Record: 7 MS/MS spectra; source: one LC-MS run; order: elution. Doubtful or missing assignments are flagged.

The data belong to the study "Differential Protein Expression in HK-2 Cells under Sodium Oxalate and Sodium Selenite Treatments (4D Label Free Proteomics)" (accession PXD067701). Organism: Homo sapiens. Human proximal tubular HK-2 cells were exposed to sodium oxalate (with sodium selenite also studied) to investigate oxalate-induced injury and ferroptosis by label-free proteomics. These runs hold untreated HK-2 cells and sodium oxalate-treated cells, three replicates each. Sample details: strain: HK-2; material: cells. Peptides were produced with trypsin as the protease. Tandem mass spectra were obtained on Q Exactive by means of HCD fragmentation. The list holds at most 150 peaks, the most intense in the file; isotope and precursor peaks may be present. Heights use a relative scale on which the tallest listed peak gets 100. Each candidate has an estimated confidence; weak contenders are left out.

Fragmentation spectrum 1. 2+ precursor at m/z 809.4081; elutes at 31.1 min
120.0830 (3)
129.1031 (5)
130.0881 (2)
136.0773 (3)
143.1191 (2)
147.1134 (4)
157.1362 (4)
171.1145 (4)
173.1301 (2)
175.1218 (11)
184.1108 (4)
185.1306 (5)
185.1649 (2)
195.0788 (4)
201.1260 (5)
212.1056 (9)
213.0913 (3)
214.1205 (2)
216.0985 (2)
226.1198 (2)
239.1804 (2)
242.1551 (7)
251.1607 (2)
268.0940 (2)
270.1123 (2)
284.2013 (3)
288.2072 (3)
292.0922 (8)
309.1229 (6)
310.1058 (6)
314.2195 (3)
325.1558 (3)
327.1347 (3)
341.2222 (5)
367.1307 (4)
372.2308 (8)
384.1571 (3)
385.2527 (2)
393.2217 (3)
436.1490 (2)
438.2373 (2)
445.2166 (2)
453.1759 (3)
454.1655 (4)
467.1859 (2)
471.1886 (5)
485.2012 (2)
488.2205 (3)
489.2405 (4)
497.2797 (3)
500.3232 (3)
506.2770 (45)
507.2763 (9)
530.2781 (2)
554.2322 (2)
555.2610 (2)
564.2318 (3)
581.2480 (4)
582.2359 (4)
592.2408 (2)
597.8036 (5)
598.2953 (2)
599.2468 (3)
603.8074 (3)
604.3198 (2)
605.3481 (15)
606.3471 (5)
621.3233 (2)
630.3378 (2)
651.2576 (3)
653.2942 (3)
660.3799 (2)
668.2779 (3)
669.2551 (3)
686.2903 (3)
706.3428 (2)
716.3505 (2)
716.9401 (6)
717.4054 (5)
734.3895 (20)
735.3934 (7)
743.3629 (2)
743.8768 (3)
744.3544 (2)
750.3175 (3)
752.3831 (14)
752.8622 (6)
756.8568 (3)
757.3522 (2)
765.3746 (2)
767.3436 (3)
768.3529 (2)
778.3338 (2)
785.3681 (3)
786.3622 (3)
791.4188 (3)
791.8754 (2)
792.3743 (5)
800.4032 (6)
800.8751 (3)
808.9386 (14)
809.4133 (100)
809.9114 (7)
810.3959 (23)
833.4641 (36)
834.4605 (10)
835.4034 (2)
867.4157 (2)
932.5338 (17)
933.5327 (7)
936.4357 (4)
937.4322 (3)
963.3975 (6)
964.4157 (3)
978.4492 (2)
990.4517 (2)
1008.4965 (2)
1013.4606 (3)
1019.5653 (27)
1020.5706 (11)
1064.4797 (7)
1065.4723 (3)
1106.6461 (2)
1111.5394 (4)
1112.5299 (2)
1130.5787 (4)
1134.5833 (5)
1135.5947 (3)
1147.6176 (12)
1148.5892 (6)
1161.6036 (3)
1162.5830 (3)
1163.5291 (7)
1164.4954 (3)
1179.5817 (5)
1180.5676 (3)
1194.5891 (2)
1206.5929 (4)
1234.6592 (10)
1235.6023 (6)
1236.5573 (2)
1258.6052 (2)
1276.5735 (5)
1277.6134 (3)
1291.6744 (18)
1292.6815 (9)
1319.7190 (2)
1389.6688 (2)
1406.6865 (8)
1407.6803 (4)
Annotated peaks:
  136.08 Y immonium
  175.12 y1
  184.11 a2
  195.08 b2-NH3
  212.11 b2
  213.09 internal-PD
  216.10 internal-SQ
  270.11 internal-PDG
  309.12 b3-H2O
  310.11 b3-NH3
  327.13 b3
  367.13 b4-NH3
  384.16 b4
  453.18 b5-H2O
  454.17 b5-NH3
  471.19 b5
  485.20 internal-PDGSQ
  489.24 internal-EVPY
  506.28 y4
  507.28 y4 iso1
  581.25 b6-H2O
  599.25 b6
  605.35 y5
  606.35 y5 iso1
  668.28 b7-H2O
  669.26 b7-NH3
  686.29 b7
  734.39 y6
  735.39 y6 iso1
  743.88 y14-NH3++
  752.38 y14++
  767.34 b8-H2O
  768.35 b8-H2O iso1
  800.40 precursor-H2O++
  833.46 y7
  834.46 y7 iso1
  932.53 y8
  933.53 y8 iso1
  1013.46 b10
  1019.57 y9
  1020.57 y9 iso1
  1130.58 y10-NH3
  1147.62 y10
  1234.66 y11
  1291.67 y12
  1292.68 y12 iso1
  1389.67 y13-NH3
  1406.69 y13
  1407.68 y13 iso1
First choice: NPDGSQSVVEVPYAR (0.99)

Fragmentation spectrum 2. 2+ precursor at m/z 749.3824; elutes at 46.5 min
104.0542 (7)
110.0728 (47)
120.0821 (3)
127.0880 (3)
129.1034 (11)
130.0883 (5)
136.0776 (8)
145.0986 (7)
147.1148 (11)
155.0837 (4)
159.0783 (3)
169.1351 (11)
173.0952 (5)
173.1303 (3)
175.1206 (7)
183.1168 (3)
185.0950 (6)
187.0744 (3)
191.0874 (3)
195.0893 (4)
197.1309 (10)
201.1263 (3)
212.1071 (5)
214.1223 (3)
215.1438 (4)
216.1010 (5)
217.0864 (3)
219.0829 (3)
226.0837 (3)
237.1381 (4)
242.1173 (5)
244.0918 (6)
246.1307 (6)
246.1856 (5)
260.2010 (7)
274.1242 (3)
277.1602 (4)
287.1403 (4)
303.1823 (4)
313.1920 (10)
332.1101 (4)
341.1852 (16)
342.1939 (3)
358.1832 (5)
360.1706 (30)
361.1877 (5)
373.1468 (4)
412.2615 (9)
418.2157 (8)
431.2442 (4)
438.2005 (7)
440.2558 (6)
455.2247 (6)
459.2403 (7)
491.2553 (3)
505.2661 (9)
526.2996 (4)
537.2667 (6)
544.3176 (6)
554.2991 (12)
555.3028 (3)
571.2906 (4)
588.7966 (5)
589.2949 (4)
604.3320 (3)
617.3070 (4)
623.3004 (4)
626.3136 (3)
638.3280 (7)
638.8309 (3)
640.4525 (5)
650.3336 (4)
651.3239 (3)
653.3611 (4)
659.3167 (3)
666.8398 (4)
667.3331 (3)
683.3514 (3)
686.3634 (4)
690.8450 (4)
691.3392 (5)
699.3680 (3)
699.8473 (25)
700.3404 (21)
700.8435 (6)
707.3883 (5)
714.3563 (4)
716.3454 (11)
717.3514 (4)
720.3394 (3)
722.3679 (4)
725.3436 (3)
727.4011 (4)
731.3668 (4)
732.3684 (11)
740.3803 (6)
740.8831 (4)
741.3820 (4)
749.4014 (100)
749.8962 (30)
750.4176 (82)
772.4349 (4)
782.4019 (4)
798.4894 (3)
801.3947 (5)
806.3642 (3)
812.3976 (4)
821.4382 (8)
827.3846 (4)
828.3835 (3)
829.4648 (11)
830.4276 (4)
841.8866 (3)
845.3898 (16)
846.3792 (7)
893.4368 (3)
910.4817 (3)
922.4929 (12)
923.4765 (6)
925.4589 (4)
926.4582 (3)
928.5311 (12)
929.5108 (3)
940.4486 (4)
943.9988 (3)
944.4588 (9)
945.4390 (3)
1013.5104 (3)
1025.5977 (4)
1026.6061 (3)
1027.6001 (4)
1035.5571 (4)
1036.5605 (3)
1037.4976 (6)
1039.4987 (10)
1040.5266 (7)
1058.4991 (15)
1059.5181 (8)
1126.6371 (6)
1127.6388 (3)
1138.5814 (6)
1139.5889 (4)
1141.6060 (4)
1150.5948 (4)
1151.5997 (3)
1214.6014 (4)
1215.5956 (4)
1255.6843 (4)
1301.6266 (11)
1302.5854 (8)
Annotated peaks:
  110.07 H immonium
  120.08 F immonium
  169.14 a2
  197.13 b2
  242.12 internal-PSG
  313.19 a4
  341.19 b4
  360.17 y3
  412.26 a5
  440.26 b5
  459.24 y4
  537.27 b6-NH3
  554.30 b6
  555.30 b6 iso1
  638.33 b13++
  638.83 b13++ iso1
  651.32 y13++
  659.32 y6
  666.84 b14++
  690.85 y14-H2O++
  699.85 y14++
  716.35 y7
  717.35 y7 iso1
  740.38 precursor-H2O++
  740.88 precursor-H2O++ iso1
  741.38 precursor-H2O++ iso2
  827.38 y8-H2O
  828.38 y8-H2O iso1
  845.39 y8
  893.44 b10-NH3
  910.48 b10
  944.46 y9
  1058.50 y10
  1138.58 b12
  1139.59 b12 iso1
  1214.60 y12
  1215.60 y12 iso1
  1301.63 y13
First choice: VPSGVNVEGAEVHGF (0.99)

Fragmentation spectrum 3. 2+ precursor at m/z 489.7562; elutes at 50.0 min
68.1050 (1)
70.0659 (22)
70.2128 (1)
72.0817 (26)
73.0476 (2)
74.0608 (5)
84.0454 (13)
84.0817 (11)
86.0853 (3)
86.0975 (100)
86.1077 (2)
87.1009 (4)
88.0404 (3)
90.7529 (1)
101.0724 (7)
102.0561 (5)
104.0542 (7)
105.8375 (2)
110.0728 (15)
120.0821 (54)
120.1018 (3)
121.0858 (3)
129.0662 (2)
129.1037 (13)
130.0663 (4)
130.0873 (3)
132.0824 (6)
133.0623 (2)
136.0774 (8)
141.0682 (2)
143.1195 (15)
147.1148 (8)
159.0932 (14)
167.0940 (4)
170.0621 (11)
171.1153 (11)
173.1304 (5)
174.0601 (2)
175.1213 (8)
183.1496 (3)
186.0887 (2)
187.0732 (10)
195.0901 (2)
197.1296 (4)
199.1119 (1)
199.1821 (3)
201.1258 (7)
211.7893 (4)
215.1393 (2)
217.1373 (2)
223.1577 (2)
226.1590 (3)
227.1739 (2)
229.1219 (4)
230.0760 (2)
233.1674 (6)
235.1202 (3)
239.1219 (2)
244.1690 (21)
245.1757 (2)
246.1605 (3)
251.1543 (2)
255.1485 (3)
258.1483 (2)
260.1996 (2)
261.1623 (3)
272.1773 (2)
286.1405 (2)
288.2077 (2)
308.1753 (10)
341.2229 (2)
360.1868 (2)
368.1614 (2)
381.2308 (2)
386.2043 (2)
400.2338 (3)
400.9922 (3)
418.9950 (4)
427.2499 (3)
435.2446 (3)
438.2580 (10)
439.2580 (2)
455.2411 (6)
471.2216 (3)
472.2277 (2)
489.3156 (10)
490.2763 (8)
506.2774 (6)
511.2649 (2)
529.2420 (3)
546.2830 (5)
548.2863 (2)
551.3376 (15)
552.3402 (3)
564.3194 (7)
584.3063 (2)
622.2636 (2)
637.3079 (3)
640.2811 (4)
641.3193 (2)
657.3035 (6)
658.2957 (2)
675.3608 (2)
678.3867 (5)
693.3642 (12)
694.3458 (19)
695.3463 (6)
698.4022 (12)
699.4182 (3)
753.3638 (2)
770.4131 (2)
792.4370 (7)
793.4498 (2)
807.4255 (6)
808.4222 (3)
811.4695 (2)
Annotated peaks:
  72.08 V immonium
  84.05 E-H2O immonium
  86.10 L/I immonium
  87.10 L/I immonium iso1
  88.04 a1
  102.06 E immonium
  120.08 F immonium
  121.09 F immonium iso1
  175.12 y1
  187.07 b2
  258.15 a3
  286.14 b3
  288.21 y2
  564.32 y4
  675.36 y5-H2O
  693.36 y5
  792.44 y6
First choice: DAVEEFLR (0.45); or anything else (0.55)

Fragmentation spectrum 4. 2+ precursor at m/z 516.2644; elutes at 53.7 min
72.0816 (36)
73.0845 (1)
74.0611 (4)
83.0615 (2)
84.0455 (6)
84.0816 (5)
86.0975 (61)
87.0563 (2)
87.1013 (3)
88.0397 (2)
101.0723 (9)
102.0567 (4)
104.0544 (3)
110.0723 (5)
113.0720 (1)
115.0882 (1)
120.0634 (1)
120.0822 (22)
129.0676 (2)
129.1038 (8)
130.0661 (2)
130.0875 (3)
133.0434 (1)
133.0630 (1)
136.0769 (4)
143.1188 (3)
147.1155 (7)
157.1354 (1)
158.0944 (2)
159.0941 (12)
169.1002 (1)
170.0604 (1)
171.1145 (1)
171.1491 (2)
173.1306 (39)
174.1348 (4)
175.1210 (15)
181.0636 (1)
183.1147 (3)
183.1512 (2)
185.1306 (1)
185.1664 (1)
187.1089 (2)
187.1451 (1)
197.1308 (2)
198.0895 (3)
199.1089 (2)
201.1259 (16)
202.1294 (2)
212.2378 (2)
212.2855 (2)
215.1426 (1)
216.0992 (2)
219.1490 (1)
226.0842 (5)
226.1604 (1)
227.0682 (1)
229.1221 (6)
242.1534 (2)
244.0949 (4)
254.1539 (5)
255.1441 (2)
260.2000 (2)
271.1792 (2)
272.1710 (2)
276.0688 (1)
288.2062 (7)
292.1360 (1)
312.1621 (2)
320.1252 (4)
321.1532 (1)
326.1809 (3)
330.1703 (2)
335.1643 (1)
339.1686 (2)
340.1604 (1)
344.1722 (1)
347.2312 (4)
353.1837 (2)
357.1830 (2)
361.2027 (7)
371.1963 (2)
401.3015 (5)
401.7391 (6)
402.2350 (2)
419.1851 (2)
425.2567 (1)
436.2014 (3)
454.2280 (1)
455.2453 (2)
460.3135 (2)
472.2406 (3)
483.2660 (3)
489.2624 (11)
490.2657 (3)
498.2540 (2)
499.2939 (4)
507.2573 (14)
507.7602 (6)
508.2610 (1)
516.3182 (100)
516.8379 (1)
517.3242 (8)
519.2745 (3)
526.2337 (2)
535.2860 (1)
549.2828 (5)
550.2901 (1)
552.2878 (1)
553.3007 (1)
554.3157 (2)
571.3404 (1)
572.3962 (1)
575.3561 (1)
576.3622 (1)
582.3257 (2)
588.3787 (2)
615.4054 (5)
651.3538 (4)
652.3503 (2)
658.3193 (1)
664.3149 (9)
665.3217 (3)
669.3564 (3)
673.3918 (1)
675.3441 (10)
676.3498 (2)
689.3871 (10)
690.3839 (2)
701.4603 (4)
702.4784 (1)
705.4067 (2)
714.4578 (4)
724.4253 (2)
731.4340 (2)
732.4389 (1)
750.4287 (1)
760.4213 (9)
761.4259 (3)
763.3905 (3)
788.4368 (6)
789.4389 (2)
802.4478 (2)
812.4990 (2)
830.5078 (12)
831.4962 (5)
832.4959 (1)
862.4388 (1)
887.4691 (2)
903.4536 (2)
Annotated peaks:
  84.05 Q-NH3 immonium
  86.10 L/I immonium
  87.10 L/I immonium iso1
  88.04 D immonium
  101.07 a1
  158.09 y1-NH3
  159.09 W immonium
  175.12 y1
  216.10 a2
  226.08 b2-H2O
  227.07 b2-NH3
  244.09 b2
  339.17 b3-H2O
  344.17 y2-NH3
  357.18 b3
  361.20 y2
  472.24 y3-NH3
  489.26 y3
  490.27 y3 iso1
  507.26 precursor-H2O++
  507.76 precursor-H2O++ iso1
  508.26 precursor-H2O++ iso2
  526.23 b4-NH3
  658.32 y4-NH3
  675.34 y4
  676.35 y4 iso1
  788.44 y5
  789.44 y5 iso1
  903.45 y6
First choice: QDLWQWR (0.90)

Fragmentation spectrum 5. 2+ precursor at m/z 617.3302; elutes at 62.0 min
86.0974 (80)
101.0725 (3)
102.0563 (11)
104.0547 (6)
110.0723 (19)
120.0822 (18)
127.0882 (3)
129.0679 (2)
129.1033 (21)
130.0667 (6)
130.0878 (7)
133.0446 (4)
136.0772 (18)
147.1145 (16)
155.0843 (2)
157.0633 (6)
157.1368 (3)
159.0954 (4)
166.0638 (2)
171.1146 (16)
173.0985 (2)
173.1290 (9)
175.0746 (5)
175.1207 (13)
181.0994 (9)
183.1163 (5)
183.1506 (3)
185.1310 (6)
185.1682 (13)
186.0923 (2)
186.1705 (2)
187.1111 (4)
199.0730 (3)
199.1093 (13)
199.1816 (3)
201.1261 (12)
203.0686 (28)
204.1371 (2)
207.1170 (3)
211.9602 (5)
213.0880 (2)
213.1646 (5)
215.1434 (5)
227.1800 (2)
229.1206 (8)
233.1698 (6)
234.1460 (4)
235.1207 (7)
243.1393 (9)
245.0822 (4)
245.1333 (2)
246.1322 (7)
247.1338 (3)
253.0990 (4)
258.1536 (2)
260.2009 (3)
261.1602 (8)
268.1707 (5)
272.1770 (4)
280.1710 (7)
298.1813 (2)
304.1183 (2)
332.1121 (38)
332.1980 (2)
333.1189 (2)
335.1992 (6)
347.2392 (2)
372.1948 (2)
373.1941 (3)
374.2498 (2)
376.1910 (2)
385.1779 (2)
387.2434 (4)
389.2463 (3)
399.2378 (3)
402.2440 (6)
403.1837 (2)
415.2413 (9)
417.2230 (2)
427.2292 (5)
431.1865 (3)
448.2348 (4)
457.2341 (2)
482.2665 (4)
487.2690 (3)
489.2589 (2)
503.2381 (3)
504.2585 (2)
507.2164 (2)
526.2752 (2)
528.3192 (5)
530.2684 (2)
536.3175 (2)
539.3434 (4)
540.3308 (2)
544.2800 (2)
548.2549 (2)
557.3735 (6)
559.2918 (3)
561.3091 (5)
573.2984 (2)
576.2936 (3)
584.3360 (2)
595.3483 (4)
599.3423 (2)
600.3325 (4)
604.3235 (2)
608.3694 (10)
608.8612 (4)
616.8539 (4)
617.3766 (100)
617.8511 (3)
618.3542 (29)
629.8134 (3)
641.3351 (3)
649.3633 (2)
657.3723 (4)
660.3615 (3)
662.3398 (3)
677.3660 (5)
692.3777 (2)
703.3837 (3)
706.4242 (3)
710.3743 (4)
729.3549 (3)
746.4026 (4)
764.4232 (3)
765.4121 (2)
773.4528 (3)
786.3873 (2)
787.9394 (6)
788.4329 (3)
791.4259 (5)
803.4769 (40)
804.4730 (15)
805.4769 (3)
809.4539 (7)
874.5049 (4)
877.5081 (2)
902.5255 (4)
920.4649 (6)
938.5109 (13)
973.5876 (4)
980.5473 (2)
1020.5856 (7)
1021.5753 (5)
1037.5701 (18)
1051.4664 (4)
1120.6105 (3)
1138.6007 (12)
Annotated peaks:
  86.10 L/I immonium
  102.06 E immonium
  120.08 F immonium
  129.10 y1-H2O
  130.09 y1-NH3
  147.11 y1
  175.07 a2
  203.07 b2
  268.17 internal-PGL
  304.12 a3
  332.11 b3
  333.12 b3 iso1
  374.25 internal-LFI
  389.25 y3
  402.24 y7++
  415.24 internal-PGLF
  431.19 b4
  536.32 y4
  657.37 internal-PGLFIE
  706.42 y6
  803.48 y7
  804.47 y7 iso1
  805.48 y7 iso2
First choice: SDEVPGLFIEK (0.99)

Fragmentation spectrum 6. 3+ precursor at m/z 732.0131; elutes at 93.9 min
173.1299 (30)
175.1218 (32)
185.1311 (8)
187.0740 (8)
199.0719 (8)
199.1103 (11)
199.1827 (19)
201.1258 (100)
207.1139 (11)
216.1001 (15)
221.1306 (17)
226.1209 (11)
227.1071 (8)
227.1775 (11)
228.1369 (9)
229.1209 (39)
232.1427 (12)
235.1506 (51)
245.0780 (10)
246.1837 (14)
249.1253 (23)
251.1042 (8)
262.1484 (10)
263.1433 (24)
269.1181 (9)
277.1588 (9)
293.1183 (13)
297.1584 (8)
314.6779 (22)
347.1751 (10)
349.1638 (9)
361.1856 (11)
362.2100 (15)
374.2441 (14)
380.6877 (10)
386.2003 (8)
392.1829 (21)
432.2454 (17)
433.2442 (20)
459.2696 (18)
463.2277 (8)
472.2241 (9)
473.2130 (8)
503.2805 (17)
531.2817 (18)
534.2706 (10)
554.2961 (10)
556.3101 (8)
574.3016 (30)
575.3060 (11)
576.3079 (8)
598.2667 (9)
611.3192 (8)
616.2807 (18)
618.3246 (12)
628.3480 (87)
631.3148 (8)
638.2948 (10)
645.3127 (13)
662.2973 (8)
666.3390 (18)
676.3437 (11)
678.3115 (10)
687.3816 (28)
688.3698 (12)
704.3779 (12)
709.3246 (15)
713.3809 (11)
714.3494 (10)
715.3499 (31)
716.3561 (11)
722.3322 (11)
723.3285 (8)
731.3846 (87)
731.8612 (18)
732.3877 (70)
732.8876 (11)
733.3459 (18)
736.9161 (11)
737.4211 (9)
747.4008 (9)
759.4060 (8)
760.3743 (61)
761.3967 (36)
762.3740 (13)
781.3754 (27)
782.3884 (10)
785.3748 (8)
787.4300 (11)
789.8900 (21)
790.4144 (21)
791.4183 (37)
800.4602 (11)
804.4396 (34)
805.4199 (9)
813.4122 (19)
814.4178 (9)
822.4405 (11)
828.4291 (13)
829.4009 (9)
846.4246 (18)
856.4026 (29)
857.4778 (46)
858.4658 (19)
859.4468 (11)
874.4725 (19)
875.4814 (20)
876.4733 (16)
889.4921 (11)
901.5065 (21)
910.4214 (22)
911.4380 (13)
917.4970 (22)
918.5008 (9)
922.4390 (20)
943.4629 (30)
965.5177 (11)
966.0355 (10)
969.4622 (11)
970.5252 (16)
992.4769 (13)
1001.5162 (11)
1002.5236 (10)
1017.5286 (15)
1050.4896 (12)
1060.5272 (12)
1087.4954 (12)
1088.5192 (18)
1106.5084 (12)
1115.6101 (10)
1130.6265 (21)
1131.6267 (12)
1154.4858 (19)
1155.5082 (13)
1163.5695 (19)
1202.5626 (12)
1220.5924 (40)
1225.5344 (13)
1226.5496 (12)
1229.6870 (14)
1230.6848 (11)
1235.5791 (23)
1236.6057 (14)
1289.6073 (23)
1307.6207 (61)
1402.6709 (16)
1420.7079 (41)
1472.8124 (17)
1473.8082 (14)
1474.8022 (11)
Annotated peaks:
  246.18 y2
  432.25 y4
  503.28 y5
  638.29 b5
  666.34 y6
  781.38 y7
  829.40 y15++
  856.40 b7
  910.42 y8
  969.46 b8
  1154.49 y10
  1225.53 y11
First choice: FPEYTFAIADEEDYAGEVK (0.90)

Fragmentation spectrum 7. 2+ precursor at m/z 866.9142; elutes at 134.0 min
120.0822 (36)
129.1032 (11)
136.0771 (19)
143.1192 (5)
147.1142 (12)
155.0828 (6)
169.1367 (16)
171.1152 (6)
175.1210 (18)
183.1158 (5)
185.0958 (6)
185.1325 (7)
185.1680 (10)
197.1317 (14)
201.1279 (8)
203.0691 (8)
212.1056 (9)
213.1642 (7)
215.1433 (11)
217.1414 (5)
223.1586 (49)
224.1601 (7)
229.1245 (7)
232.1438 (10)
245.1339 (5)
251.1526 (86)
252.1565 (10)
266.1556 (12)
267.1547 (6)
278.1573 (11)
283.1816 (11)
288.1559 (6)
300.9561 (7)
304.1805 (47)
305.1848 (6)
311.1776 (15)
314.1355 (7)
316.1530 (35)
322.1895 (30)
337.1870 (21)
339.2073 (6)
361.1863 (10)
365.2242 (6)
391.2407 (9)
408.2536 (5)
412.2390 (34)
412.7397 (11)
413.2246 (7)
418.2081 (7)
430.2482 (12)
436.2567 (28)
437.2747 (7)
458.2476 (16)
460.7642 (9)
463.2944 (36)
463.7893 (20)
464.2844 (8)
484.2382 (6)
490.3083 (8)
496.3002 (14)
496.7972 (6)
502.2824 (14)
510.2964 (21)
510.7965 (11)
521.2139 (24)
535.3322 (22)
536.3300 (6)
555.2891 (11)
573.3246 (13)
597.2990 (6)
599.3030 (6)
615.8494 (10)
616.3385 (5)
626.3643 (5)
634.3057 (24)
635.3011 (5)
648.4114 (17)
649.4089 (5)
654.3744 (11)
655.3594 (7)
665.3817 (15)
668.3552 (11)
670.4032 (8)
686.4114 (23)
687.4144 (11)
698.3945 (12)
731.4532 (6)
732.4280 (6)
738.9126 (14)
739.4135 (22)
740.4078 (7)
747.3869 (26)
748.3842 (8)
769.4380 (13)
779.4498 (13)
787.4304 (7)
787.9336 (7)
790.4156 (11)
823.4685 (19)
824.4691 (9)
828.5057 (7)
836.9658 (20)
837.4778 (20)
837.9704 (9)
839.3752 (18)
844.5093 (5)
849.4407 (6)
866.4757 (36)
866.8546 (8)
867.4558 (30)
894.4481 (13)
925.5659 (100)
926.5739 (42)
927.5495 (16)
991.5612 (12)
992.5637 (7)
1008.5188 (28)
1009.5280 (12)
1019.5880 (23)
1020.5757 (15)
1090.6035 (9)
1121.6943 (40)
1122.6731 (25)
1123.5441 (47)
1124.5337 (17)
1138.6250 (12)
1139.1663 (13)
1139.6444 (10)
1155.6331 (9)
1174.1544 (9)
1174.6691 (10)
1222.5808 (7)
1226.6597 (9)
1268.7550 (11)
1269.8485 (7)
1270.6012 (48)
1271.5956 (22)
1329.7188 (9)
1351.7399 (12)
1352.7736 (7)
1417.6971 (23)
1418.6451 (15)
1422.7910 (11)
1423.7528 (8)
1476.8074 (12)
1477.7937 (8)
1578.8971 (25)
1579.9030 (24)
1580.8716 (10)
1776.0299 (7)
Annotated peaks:
  120.08 F immonium
  175.12 y1
  203.07 b2
  288.16 a3
  316.15 b3
  361.19 y3
  521.21 y4
  634.31 y5
  747.39 y6
  748.38 y6 iso1
  839.38 b7
  894.45 y7
  1123.54 y9
  1270.60 y10
  1271.60 y10 iso1
First choice: SDIFFDNFIIC[+57.0215]ADR (0.90)